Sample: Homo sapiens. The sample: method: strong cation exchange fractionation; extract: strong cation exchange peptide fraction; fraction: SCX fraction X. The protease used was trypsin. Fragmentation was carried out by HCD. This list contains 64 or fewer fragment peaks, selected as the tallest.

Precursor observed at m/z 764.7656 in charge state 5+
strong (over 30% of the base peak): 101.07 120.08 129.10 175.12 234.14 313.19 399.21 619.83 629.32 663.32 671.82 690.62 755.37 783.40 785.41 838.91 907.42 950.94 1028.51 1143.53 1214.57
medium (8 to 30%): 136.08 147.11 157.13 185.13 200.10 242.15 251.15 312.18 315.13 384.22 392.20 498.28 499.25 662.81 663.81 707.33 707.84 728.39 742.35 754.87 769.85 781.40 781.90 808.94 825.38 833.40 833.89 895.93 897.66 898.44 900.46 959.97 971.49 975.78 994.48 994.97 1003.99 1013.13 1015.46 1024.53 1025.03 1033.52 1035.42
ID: VVRPDSELGERPPEDNQSFQYDHEAFLGKEDSK via the M+1 peak
Confidence in the match: probable
Could also be: none in contention
Mods: none
Chemical formula: C165H248N46O59
Bond coverage: 11 of 32
Measured neutral mass: 3818.792 Da (M+1 peak)
Peak assignments: immonium Q = 101.07 | immonium F = 120.08 | y(1)-H2O = 129.10 | immonium Y = 136.08 | y(1) = 147.11 | y(2) = 234.14 | b(7)++ = 392.20 | b(11)++ = 619.83 | y(13)++ = 769.85 | b(14)++ = 781.40 | b(14)++ isotope = 781.90 | b(7) = 783.40 | y(14)-NH3++ = 825.38 | y(14)++ = 833.89 | b(15)++ = 838.91 | b(16)++ = 895.93 | y(15)++ = 907.42 | y(16)++ = 950.94 | b(17)++ = 959.97 | b(18)-H2O++ = 994.48 | b(18)-NH3++ = 994.97